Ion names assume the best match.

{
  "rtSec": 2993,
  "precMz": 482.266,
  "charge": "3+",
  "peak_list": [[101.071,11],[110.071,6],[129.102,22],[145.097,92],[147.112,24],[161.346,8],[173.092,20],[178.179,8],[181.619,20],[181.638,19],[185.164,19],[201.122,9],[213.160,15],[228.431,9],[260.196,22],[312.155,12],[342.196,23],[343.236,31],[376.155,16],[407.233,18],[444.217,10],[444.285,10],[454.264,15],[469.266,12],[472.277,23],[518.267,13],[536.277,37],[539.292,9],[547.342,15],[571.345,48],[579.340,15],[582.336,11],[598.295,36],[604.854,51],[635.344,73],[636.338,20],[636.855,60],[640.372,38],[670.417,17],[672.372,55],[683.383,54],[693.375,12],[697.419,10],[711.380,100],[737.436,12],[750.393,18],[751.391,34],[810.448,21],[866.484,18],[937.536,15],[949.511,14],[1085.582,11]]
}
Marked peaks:
147.112 y1 +K
260.196 y2 +I
407.233 y3 +M(+15.99)
536.277 y4 +E
635.344 y5 +V
579.340 y10^2+
636.855 y11^2+ +D
672.372 y12^2+ +A
173.092 b2 +TA
444.217 b4 +DR
598.295 b6 +PG
711.380 b7 +L
810.448 b8 +V
129.102 y1-H2O
343.236 y3-CH4SO
472.277 y4-CH4SO
518.267 y4-H2O
571.345 y5-CH4SO
670.417 y6-CH4SO
547.342 y10-CH4SO^2+
604.854 y11-CH4SO^2+
640.372 y12-CH4SO^2+
693.375 b7-H2O
145.097 a2
683.383 a7
185.164 int. LV-CO
213.160 int. LV
376.155 int. VEM(+15.99)
Ranking:
1) TADRPGLVVEM(+15.99)IK [0.99]
Molecular formula: C62H109N17O20S; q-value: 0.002; Neutral mass: 1443.776 Da; Cleavage: one end was not made by the enzyme

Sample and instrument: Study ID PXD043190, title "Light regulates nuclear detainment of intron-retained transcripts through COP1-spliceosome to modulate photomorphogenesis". Organism: Arabidopsis thaliana. The digest was prepared with trypsin. Instrument = Orbitrap Fusion; fragmentation = HCD.